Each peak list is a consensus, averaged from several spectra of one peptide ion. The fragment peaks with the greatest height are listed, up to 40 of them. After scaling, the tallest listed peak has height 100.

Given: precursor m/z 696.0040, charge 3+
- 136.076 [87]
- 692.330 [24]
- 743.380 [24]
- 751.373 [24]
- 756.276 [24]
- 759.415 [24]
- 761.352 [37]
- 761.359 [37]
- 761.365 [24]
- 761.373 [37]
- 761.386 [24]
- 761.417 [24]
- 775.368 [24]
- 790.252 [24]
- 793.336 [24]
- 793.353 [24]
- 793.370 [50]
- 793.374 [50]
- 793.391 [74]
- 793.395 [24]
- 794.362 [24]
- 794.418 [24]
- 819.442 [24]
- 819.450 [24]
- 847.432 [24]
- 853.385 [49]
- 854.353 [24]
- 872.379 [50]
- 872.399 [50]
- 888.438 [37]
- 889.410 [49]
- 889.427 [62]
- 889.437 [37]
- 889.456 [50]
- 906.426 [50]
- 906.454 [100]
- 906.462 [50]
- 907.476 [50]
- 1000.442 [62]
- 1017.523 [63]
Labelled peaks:
761.365  y6
889.427  y7
793.374  b7
906.454  b8
872.399  y7-NH3
1000.442  y8-NH3
775.368  b7-H2O
888.438  b8-H2O
136.076  immonium Y
889.437  b8-H2O iso1
Rank 1: YSKDIGEIYQQEQDLEK
How sure: fairly confident
Modifications: none
Calculated monoisotopic mass: 2084.9902 Da
Share of listed intensity explained: 33%
Bond coverage: 4 of 16
Residues the ladder does not order: Y1-E7, Y9-Q10, E12-K17

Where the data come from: The sample derives from Zea mays. Peptide fragmentation: CID.